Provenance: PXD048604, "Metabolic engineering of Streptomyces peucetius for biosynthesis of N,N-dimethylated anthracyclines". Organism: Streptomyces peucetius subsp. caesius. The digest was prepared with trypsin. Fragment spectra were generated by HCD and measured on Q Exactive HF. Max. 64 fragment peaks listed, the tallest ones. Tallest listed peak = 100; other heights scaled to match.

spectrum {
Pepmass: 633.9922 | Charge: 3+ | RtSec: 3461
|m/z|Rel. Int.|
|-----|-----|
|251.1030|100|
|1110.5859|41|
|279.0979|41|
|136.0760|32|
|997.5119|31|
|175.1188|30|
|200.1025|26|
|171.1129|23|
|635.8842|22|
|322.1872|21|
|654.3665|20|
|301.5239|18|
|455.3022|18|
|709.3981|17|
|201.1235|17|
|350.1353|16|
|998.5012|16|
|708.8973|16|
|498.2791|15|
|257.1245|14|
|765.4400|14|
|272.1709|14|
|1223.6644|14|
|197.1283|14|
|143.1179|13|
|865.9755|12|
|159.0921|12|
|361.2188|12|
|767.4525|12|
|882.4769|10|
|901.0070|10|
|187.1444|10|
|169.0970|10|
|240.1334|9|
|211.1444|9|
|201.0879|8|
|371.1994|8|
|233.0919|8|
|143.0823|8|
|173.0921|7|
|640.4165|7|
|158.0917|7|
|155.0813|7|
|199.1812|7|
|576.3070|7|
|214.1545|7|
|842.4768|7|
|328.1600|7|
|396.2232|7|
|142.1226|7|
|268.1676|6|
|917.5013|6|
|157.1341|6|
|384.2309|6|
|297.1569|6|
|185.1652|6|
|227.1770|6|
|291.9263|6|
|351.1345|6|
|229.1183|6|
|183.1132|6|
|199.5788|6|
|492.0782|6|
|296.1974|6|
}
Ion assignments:
m/z 175.1188: y1 +R
m/z 361.2188: y3 +SV
m/z 498.2791: y4 +H
m/z 654.3665: y6 +GV
m/z 767.4525: y7 +L
m/z 384.2309: y7++
m/z 882.4769: y8 +D
m/z 997.5119: y9 +D
m/z 1110.5859: y10 +L
m/z 1223.6644: y11 +I
m/z 279.0979: b2 +DY
m/z 350.1353: b3 +A
m/z 158.0917: y1-NH3
m/z 251.1030: a2
m/z 143.0823: int. AA
m/z 143.1179: int. LG-CO
m/z 171.1129: int. LG
m/z 199.1812: int. IL-CO
m/z 200.1025: int. AQ
m/z 201.1235: int. LD-CO
m/z 227.1770: int. IL
m/z 229.1183: int. LD
m/z 257.1245: int. GAQ
m/z 328.1600: int. AGAQ
m/z 136.0760: immonium Y
Matches:
1. DYAAGAQILDDLGVHSVR (0.99)
PTMs: none | Elemental formula: C82H130N24O28 | Calculated mass: 1898.9486 Da | Error: +3.2 ppm | Explained intensity: 57% | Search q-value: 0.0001 | Observed mass: 1898.955 Da | Stretches of unproven order: D1-Y2, A4-Q7, G13-V14, S16-V17